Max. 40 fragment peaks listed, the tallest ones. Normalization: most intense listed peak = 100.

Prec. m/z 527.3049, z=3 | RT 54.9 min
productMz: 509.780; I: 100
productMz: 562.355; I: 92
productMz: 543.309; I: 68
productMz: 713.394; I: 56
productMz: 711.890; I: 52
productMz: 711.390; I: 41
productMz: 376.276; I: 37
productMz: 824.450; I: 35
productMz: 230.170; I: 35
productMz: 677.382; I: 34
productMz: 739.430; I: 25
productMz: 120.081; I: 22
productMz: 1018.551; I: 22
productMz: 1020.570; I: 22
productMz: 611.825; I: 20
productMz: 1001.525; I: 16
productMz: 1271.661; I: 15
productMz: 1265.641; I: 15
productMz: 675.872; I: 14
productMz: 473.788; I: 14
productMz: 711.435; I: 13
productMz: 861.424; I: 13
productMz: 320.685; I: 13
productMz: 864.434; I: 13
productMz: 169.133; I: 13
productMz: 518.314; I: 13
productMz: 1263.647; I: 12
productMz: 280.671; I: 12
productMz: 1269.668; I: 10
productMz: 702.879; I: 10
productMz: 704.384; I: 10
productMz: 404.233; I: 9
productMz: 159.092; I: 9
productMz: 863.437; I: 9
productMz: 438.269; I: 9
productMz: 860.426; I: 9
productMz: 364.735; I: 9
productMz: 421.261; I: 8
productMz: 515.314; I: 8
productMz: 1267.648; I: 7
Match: [TMT6plex]-SSRPVFDWK[TMT6plex] (confidence 0.99)
Modifications: a TMT 6/10/11-plex tag on the N-terminus and a TMT 6/10/11-plex tag on K9 | Mass error: +0.3 ppm | Intensity explained: 58% | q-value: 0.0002 | Protein: Glutaryl-CoA dehydrogenase, mitochondrial (Gcdh, Q60759) | Species: Mus musculus | Measured neutral mass: 1578.893 Da | Residues whose order the peaks leave open: S1-S2, P4-V5
Fragment annotation: 509.780 b7^2; 562.355 y2; 543.309 b3-NH3; 376.276 y1; 824.450 y4; 230.170 whole tag; 677.382 y3; 739.430 b5-NH3; 120.081 imm F; 1018.551 b7; 1020.570 y6; 1001.525 b7-NH3; 320.685 b4-NH3^2; 280.671 b3^2; 404.233 b2; 159.092 imm W

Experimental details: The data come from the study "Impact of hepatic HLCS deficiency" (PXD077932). The material is from Mus musculus. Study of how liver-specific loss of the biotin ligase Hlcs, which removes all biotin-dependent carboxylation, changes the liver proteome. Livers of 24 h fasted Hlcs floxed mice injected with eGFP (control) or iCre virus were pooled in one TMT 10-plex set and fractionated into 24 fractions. The sample: run type: fraction series; material: liver; genotype: Hlcs floxed; time: 24 h fasted; tmt mix: eGFP-injected control and iCre-injected Hlcs liver knockout; fraction: 11. Protein cleavage by trypsin. How were the spectra acquired? On Orbitrap Fusion Lumos, using HCD.